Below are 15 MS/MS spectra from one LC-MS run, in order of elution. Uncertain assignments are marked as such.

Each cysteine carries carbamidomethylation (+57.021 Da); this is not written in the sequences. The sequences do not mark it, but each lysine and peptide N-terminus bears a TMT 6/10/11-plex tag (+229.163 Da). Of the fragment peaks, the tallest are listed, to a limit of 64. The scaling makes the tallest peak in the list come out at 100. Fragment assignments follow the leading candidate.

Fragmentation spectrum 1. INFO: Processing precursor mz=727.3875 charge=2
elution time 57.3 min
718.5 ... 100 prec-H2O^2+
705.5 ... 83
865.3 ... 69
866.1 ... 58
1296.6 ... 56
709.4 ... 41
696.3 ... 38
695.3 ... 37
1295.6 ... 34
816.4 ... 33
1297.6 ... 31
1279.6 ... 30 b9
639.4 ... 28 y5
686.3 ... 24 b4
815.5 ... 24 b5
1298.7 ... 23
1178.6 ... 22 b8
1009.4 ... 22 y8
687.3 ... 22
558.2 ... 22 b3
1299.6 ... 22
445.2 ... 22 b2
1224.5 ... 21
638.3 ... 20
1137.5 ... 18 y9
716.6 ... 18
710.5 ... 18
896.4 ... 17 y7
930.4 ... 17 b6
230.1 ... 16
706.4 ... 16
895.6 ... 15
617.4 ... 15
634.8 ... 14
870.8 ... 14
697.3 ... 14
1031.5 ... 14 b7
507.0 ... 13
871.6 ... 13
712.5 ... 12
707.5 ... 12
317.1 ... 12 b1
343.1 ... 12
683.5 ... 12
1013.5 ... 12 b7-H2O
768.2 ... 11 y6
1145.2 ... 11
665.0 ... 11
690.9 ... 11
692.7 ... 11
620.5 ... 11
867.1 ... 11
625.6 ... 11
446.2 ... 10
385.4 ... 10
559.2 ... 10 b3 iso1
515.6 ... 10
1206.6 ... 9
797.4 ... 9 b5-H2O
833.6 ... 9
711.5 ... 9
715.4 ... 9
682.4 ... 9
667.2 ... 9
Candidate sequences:
  SQLQEN[+0.9840]TFTR (0.85)
Intensity explained: 30%
Protein: Isoform 5 of Dystonin (Dst, Q91ZU6-5)
Position in protein: 1239-1248
Measured neutral mass: 1452.760 Da

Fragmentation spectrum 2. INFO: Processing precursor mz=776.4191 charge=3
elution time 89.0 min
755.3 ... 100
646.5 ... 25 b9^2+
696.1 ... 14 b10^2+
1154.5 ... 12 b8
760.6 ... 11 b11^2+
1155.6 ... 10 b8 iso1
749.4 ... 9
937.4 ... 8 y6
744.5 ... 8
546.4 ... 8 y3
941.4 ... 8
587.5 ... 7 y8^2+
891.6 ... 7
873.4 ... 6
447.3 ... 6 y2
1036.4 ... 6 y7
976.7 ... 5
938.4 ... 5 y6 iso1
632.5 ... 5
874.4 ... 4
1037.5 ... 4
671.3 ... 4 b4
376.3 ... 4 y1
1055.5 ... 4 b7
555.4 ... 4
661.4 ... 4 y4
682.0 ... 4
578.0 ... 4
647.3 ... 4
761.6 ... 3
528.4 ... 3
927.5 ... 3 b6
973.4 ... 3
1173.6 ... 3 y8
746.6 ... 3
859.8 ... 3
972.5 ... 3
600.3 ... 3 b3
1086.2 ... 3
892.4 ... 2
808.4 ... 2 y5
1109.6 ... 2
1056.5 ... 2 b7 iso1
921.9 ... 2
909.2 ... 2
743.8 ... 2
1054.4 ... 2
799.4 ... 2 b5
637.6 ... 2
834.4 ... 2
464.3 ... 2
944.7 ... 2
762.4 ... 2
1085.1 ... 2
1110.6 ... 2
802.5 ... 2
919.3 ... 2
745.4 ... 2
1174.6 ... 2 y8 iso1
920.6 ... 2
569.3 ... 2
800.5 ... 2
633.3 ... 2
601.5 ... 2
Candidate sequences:
  EQLAQQQVHVEM[+15.9949]DVAK (0.99)
Intensity explained: 39%
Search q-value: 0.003
Protein: Glial fibrillary acidic protein (Gfap, P03995)
Position in protein: 210-225
Measured neutral mass: 2326.235 Da

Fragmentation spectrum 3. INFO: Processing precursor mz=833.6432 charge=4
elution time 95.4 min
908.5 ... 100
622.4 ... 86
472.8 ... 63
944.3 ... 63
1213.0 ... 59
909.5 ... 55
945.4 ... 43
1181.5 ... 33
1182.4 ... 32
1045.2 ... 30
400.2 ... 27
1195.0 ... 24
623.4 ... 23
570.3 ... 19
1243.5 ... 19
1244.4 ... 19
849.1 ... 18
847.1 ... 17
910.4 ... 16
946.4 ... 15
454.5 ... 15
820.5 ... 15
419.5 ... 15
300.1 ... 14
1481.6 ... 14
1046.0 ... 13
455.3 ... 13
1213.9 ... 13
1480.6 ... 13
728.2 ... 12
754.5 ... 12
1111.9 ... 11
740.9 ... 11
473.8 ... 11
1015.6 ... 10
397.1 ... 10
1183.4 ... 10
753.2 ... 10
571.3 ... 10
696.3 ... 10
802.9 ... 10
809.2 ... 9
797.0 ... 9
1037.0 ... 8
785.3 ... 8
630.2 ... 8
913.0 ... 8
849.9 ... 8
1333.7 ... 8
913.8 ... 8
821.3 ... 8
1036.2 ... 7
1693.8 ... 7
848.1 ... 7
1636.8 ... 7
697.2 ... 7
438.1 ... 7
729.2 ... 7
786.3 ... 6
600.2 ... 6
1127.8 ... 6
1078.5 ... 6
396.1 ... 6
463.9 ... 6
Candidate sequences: no peptide assigned
Measured neutral mass: 3330.544 Da

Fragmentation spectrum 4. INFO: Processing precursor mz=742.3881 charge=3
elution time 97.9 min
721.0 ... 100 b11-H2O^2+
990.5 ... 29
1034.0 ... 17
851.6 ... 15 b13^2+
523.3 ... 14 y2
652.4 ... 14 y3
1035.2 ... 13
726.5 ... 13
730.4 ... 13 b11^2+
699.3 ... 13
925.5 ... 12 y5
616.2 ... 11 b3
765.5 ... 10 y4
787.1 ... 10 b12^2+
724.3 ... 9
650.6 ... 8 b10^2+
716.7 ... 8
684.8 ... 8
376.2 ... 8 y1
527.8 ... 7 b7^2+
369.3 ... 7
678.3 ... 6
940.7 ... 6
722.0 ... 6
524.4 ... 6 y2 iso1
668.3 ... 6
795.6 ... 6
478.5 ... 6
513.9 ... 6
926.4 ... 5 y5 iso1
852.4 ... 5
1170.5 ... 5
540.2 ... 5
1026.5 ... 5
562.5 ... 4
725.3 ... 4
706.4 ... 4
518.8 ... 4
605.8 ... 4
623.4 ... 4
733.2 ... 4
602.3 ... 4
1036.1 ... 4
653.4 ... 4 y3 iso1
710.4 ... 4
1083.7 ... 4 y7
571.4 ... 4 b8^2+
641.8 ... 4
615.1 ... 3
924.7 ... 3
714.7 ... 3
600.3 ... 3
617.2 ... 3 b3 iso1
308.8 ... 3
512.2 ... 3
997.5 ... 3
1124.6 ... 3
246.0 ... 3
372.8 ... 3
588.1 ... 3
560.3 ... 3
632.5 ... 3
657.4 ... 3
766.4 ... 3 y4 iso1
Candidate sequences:
  DRDQPNVSSACLEFK picked at isotope +1 (0.99)
Intensity explained: 49%
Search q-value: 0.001
Protein: Cartilage intermediate layer protein 1 (Cilp, Q66K08)
Position in protein: 995-1009
Measured neutral mass: 2224.142 Da (M+1 peak)

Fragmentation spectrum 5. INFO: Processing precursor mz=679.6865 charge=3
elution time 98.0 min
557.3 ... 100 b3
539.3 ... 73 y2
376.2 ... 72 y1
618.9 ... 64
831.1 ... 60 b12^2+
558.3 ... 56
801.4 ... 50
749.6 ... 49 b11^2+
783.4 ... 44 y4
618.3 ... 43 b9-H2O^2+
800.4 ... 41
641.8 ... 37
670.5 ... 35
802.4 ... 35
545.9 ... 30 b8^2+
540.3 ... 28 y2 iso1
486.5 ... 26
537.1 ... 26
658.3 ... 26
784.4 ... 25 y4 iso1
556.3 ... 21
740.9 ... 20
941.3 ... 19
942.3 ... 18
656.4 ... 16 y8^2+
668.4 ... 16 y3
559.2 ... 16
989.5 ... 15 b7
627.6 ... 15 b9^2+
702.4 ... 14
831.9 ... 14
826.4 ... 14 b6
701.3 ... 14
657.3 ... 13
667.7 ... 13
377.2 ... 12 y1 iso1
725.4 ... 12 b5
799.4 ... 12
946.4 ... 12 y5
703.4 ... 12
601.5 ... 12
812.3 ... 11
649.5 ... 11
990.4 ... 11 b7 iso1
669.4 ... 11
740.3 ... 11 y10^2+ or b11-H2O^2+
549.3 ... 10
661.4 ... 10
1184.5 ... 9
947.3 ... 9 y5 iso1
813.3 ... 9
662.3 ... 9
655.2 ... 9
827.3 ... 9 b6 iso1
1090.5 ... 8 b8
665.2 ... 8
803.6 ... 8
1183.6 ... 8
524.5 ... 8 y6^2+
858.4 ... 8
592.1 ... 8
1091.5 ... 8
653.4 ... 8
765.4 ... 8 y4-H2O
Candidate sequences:
  NNVPATYTYDEYK picked at isotope +1 (0.99)
Intensity explained: 49%
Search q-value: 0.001
Protein: Collagen alpha-2(VIII) chain (Col8a2, P25318)
Position in protein: 636-648
Measured neutral mass: 2036.038 Da (M+1 peak)

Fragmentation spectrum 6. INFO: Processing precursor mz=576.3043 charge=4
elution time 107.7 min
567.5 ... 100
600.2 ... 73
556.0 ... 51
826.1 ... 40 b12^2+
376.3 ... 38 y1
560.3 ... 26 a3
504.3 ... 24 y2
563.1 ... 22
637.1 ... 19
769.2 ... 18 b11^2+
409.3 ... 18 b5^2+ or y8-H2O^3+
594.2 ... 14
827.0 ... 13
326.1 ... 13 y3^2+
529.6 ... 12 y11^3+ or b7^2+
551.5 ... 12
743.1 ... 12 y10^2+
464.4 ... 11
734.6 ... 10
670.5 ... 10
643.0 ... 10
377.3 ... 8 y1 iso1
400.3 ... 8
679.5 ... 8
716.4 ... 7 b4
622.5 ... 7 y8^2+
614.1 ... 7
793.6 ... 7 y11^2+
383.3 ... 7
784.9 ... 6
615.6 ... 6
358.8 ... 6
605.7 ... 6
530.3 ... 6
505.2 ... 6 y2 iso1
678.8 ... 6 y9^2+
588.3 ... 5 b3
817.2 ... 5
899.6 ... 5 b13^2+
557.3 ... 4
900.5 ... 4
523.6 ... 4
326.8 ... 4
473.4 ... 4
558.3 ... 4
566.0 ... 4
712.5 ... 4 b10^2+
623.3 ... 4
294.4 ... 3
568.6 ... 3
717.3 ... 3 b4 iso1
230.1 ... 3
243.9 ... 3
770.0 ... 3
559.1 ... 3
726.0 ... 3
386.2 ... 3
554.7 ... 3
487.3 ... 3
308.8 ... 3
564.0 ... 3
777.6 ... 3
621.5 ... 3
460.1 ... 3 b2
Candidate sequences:
  DDQQTQLIHDLNM[+15.9949]QK picked at isotope +1 (0.99)
Intensity explained: 35%
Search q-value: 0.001
Protein: Myosin, heavy polypeptide 13, skeletal muscle (Myh13, B1AR69)
Position in protein: 1267-1281
Measured neutral mass: 2301.188 Da (M+1 peak)

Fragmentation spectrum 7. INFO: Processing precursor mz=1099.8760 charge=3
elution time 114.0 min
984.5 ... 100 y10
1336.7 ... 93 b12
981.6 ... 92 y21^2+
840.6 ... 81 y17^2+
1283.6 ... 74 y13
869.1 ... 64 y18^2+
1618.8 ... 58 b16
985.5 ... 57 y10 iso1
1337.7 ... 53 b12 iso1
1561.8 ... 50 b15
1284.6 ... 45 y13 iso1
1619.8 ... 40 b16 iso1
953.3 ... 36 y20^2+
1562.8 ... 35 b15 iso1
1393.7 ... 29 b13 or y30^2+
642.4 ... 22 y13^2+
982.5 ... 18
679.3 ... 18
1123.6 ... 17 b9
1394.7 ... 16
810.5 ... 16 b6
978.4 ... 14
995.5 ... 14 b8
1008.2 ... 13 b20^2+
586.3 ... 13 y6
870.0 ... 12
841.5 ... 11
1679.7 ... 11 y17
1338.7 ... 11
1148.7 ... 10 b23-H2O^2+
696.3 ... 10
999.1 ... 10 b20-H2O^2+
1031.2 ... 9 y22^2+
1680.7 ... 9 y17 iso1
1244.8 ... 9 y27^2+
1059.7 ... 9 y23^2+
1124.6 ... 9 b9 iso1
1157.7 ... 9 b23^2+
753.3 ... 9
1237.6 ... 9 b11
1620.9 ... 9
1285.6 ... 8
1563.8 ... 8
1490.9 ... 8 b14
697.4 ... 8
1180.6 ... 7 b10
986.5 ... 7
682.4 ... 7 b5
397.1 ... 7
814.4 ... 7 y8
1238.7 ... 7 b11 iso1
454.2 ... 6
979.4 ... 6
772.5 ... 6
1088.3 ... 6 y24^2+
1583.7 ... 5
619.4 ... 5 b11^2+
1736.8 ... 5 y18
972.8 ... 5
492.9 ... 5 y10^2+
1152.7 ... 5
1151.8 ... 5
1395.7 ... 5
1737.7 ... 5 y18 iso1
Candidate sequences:
  GPQGLQGQQGGVGPAGPP[+15.9949]GEP[+15.9949]GEP[+15.9949]GPMGPIGSR (0.35)
Measured neutral mass: 3296.606 Da

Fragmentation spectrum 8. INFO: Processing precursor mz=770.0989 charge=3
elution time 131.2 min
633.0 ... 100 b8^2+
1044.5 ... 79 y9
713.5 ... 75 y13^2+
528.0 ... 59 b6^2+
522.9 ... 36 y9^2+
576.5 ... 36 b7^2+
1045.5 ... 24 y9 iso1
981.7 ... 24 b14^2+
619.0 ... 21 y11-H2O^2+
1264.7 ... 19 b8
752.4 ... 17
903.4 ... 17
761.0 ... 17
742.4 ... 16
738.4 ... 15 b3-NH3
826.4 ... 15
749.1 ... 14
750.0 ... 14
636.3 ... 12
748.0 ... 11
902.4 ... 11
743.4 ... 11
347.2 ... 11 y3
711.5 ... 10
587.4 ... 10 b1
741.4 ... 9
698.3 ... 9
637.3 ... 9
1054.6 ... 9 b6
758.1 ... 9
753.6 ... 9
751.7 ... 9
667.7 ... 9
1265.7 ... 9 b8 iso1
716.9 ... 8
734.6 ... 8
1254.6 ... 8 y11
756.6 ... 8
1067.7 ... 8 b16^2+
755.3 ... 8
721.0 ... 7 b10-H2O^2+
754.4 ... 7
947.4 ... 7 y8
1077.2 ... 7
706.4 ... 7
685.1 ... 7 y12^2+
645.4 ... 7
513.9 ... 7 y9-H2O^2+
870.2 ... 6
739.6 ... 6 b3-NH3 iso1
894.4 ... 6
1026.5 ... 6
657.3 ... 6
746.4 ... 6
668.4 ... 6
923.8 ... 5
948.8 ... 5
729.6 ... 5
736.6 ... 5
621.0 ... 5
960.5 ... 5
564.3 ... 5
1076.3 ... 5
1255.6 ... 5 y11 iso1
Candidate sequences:
  KPAQGNPLPPQIFN[+0.9840]GDR (0.90)
Intensity explained: 61%
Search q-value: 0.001
Protein: SH3 domain-binding glutamic acid-rich-like protein 2 (Sh3bgrl2, Q8BG73)
Position in protein: 58-74
Measured neutral mass: 2307.275 Da

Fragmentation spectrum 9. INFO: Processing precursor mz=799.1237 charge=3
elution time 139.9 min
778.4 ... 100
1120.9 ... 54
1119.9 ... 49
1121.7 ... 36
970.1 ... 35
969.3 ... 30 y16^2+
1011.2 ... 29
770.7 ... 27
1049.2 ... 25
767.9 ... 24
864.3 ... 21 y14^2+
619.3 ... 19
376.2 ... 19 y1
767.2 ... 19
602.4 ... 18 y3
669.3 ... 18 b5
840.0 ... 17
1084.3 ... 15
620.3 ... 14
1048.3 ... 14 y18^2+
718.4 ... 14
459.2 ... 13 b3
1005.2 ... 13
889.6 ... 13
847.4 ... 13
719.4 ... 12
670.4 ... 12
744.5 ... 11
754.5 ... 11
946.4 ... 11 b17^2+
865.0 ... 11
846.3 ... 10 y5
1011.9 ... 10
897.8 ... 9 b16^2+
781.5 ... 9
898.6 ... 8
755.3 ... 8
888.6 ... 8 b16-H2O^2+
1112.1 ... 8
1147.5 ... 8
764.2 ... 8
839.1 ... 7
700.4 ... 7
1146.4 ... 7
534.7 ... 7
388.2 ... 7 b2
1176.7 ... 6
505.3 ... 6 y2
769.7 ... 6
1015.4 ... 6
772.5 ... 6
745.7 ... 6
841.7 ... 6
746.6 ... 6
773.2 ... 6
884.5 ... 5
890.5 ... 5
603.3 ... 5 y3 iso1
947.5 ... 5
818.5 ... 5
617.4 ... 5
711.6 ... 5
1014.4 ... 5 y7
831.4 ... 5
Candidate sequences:
  ASAPLPYGGPR[+28.0313]GPAPFPEK (0.80)
Measured neutral mass: 2394.349 Da

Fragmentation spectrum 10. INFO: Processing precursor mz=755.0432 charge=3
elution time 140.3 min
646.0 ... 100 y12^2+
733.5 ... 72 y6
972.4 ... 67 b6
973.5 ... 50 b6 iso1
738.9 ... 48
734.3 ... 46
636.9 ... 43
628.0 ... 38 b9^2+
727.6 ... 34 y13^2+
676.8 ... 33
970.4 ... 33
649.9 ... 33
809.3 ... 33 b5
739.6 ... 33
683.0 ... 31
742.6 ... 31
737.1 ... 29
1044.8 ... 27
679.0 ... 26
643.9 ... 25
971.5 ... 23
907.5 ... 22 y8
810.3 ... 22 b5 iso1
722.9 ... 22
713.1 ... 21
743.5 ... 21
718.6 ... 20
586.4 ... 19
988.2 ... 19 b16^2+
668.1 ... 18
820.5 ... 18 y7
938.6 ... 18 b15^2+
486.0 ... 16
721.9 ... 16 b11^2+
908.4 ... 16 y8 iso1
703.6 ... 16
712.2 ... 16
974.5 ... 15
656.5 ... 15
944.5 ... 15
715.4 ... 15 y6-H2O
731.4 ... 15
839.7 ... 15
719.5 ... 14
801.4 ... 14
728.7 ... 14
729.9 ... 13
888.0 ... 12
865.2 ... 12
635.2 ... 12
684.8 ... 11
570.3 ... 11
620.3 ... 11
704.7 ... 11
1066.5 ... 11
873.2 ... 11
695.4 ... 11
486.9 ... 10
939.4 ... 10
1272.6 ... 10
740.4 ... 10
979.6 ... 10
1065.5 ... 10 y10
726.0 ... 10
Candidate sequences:
  TPSFM[+15.9949]YPQGTSSSQMVLR picked at isotope +1 (0.55)
  TP[+15.9949]SFMYPQGTSSSQMVLR picked at isotope +1 (0.35)
Protein: Neurofascin (Nfasc, Q810U3)
Position in protein: 243-260
Measured neutral mass: 2262.108 Da (M+1 peak)

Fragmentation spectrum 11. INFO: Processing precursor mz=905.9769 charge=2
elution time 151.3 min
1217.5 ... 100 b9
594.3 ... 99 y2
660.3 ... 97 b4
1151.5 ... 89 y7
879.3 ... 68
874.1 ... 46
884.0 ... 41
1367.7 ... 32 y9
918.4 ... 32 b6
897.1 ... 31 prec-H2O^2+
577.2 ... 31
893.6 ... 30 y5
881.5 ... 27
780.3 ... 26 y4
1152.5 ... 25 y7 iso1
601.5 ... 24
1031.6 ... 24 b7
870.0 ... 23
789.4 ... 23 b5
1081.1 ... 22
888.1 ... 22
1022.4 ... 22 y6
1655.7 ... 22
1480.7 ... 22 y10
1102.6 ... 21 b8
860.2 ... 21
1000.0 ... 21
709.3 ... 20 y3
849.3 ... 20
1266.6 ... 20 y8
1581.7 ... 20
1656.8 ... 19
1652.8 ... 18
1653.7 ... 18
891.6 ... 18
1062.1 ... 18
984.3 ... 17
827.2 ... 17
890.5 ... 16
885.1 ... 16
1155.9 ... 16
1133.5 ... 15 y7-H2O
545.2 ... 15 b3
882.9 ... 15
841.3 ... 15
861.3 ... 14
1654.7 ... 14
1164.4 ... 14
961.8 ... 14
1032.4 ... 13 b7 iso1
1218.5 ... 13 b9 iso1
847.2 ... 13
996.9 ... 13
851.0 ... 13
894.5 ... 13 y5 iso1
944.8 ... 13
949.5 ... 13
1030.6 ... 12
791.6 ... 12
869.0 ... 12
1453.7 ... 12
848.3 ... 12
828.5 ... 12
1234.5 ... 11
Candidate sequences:
  TLTDEELADW[+31.9898]K (0.90)
Intensity explained: 49%
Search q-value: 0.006
Protein: Signal transducer and activator of transcription 3 (Stat3, P42227)
Position in protein: 234-244
Measured neutral mass: 1809.939 Da

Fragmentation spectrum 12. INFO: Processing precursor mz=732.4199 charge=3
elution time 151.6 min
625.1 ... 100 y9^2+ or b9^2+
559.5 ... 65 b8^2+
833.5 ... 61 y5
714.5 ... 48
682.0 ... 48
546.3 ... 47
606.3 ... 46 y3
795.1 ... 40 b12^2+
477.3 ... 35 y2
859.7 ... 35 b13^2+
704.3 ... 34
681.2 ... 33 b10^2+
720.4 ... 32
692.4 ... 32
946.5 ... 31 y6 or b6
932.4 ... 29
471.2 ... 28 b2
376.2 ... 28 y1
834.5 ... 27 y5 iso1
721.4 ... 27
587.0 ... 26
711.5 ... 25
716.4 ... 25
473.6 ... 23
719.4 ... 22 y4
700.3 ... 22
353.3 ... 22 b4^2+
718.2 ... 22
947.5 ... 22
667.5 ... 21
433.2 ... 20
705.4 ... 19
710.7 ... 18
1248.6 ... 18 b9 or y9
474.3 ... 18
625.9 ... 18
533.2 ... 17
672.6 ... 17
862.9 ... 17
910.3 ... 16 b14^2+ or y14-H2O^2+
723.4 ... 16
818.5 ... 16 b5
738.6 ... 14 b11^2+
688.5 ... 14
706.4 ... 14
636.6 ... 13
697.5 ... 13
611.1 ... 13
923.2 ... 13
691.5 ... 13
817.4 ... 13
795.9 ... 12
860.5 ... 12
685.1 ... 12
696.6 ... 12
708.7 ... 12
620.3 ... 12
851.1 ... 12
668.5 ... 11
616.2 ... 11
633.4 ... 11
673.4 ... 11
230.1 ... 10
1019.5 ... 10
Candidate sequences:
  QIPHIQGNMINLETK picked at isotope +1 (0.95)
Intensity explained: 41%
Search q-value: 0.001
Protein: Solute carrier family 15 member 2 (Slc15a2, Q9ES07)
Position in protein: 711-725
Measured neutral mass: 2194.238 Da (M+1 peak)

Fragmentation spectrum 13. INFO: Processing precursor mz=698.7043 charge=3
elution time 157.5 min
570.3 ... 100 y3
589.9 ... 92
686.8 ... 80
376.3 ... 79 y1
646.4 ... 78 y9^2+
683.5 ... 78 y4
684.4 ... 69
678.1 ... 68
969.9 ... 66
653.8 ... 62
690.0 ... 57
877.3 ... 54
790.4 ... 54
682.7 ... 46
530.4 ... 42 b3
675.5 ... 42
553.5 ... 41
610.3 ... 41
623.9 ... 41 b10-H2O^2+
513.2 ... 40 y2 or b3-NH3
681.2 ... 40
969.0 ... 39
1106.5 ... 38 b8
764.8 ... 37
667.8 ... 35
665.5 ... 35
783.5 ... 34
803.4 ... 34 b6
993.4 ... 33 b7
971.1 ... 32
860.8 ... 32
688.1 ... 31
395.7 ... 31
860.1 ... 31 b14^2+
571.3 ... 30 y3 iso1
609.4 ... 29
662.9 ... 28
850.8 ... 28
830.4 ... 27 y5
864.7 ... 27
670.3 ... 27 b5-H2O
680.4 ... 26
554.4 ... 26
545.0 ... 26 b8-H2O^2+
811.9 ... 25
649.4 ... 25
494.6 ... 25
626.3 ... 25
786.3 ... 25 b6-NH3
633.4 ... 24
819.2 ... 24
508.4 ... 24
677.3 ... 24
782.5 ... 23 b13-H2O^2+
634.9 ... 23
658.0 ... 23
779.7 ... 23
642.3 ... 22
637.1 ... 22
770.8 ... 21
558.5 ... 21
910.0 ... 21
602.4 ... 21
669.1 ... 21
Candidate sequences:
  QGDTGDW[+3.9949]IGTFLGHK (0.90)
Intensity explained: 31%
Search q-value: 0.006
Protein: Serine-threonine kinase receptor-associated protein (Strap, Q9Z1Z2)
Position in protein: 45-59
Measured neutral mass: 2093.091 Da

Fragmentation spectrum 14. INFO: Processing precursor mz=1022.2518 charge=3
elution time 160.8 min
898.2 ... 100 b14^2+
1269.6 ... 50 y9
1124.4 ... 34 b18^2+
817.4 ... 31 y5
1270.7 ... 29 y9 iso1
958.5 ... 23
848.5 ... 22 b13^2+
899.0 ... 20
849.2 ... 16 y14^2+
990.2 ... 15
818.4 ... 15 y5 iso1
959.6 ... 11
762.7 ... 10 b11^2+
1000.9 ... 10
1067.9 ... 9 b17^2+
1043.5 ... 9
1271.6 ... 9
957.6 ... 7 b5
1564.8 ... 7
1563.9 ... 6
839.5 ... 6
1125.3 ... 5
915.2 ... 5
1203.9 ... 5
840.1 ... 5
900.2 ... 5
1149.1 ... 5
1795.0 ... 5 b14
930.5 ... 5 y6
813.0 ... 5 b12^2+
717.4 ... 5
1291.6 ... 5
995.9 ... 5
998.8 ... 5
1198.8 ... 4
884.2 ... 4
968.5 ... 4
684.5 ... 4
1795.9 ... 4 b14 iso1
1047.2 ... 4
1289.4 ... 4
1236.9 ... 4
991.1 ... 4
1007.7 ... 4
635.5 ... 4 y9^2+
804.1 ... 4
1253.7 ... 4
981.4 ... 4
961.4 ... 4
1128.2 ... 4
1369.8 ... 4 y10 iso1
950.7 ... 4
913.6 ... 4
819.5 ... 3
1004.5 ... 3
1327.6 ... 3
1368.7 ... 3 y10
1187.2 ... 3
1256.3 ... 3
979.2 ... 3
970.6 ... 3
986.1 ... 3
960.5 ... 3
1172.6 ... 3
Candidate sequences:
  KTPATPSPEGVTAVPLEIPPCSK picked at isotope +1 (0.90)
Intensity explained: 58%
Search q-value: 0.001
Protein: Nascent polypeptide-associated complex subunit alpha, muscle-specific form (Naca, P70670)
Position in protein: 991-1013
Measured neutral mass: 3063.734 Da (M+1 peak)

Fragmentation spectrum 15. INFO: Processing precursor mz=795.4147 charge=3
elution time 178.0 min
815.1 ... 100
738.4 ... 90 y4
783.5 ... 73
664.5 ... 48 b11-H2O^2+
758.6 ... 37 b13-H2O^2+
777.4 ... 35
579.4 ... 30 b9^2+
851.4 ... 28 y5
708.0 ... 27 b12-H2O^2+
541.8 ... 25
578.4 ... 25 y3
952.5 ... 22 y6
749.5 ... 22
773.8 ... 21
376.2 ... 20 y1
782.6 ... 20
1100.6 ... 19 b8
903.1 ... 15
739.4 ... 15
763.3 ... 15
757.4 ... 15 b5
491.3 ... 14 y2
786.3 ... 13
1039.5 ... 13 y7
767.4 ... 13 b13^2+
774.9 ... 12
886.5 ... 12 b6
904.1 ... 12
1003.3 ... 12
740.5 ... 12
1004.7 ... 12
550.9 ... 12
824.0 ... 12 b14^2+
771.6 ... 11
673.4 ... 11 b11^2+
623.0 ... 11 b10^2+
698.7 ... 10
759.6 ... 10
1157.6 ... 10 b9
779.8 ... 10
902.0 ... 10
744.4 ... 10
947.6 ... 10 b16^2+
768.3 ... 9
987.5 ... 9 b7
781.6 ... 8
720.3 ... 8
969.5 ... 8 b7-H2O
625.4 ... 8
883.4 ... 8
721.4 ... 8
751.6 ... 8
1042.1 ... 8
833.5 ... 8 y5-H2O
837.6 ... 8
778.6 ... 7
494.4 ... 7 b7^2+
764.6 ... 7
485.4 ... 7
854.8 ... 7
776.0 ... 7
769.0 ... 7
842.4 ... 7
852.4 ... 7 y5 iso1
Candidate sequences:
  N[+0.9840]LEAVETLGSTSTICSDK (0.90)
Intensity explained: 45%
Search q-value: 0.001
Measured neutral mass: 2383.222 Da

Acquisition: The sample was prepared from Mus musculus. The proteins underwent trypsin digestion. The instrument in this experiment was Orbitrap Fusion Lumos; ions were fragmented by CID. Fragments were measured at unit resolution, so match them within 0.5 m/z.